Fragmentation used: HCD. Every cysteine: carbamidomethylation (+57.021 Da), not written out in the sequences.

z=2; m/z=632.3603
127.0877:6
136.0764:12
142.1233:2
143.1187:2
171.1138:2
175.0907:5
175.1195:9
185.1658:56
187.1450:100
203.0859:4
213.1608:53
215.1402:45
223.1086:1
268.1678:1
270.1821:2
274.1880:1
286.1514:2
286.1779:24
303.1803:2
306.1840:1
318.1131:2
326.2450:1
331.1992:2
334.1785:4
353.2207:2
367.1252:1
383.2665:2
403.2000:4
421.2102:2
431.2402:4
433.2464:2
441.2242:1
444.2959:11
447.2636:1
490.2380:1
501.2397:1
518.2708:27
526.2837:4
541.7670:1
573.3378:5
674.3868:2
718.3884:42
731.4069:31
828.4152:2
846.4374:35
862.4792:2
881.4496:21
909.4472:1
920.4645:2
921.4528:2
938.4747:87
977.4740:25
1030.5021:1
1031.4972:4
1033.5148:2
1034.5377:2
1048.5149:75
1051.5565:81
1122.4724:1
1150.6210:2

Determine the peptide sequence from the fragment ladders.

The precursor's neutral mass is 1262.706 Da, given m/z 632.3603 and charge 2+.

y series, read from the C-terminus, beginning at water plus a proton (19.018):
y1 175.1195: +156.1017 = R
y2 303.1803: +128.0608 = Q
y3 431.2402: +128.0599 = Q
y4 518.2708: +87.0306 = S
y6 718.3884: +200.1176 = possibly L/I + S, or T + V
y7 881.4496: +163.0612 = Y
y8 938.4747: +57.0251 = G
y9 1051.5565: +113.0818 = L/I
y10 1150.6210: +99.0645 = V
Whole peptide (MH+) minus the last y ion: 113.09 = L/I

Start at 1.007 (a proton) and follow the b series from the N-terminus:
b2 213.1608: +212.1535 = possibly L/I + V
b3 326.2450: +113.0842 = L/I
b4 383.2665: +57.0215 = G

These singly charged ions give only part of the sequence: LVLGY[gap 200.1176]SQQR. Each L may be isoleucine.

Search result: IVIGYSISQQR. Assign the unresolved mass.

200.1176 = SI (calculated 200.116)
Peptide mass: 1262.698 Da (calculated).

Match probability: 0.99
Annotated peaks: {"Imm-Y": 136.0764, "internal IG-CO": 143.1187, "internal IG": 171.1138, "y1": 175.1195, "a2": 185.1658, "b2": 213.1608, "internal VIG": 270.1821, "y2-NH3": 286.1514, "y2": 303.1803, "b3": 326.2450, "internal IGY": 334.1785, "b4": 383.2665, "internal IGYS": 421.2102, "y3": 431.2402, "internal VIGY": 433.2464, "y7²⁺": 441.2242, "y4-NH3": 501.2397, "y4": 518.2708, "y9²⁺": 526.2837, "y6": 718.3884, "y7": 881.4496, "y8-H2O": 920.4645, "y8-NH3": 921.4528, "y8": 938.4747, "y9-NH3": 1034.5377, "y9": 1051.5565, "y10": 1150.6210}